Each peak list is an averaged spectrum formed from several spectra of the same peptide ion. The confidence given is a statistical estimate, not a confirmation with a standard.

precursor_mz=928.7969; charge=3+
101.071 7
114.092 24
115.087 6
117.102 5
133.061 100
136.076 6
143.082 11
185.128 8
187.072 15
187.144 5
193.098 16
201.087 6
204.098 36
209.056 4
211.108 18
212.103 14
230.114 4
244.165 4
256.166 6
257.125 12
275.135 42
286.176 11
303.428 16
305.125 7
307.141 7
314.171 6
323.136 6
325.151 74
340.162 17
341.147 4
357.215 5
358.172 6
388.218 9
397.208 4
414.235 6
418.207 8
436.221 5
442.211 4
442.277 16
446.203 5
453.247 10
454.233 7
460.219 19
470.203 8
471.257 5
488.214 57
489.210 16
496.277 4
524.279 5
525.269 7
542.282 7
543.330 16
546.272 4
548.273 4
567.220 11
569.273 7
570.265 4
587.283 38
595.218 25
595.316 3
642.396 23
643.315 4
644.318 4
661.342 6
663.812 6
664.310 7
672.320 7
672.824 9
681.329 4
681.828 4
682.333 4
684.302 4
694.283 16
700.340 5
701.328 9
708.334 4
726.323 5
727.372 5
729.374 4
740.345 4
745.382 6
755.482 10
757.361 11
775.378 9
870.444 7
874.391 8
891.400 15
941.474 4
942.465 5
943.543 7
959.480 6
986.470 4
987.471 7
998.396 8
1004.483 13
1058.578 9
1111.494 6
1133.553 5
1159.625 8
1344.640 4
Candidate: AEIFSLFAENNM[Oxidation]ELTDSTIVTPGLR
Confidence: 90%
Could also be: none
Modified residues: oxidation on M12
Matched intensity: 11%
Bond coverage: 11 of 24
Peak annotations: {"201.087": "b2", "286.176": "a3", "314.171": "b3", "442.277": "y4", "543.330": "y5", "548.273": "b5", "642.396": "y6", "661.342": "b6", "755.482": "y7", "943.543": "y9", "1058.578": "y10", "1159.625": "y11"}

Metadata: The material is from Escherichia coli. Fragment ions were generated by HCD.